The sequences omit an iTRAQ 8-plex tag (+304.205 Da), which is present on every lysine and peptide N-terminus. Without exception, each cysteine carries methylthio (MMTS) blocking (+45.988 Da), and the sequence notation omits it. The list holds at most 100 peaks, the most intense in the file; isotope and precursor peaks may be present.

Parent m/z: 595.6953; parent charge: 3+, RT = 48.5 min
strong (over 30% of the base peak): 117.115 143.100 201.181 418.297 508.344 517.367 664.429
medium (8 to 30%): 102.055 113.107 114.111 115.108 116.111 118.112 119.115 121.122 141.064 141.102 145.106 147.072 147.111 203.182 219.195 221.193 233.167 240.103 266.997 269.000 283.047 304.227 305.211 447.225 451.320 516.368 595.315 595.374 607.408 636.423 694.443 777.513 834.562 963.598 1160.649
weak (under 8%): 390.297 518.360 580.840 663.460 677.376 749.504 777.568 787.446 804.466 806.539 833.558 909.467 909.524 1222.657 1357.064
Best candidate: LVFLGEQSVGK
P(correct): 99%
Other candidates: n/a
Mods: only the fixed ones | Formula: C68[13C]14H137N19[15N]2O22 | Precursor error: -0.9 ppm | Intensity explained: 61% | Backbone bonds with an ion: 9 of 10 | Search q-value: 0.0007 | Observed mass: 1784.064 Da | Stretches of unproven order: G5-E6
Interpreted peaks:
508.344 y2
664.429 b3
418.297 b1
517.367 b2
117.115 reporter ion
451.320 y1
116.111 reporter ion
121.122 reporter ion
777.513 b4
694.443 y4
114.111 reporter ion
1160.649 b8-H2O
963.598 b6
119.115 reporter ion
607.408 y3
118.112 reporter ion
113.107 reporter ion
305.211 tag ion
102.055 immonium E
447.225 int FLGE
115.108 reporter ion
390.297 a1

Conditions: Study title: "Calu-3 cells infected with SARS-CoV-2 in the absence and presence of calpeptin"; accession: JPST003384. The sample is from Homo sapiens. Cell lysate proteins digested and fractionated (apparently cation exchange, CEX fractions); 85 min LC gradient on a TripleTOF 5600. The digesting enzyme was trypsin. Instrument used: TripleTOF 5600.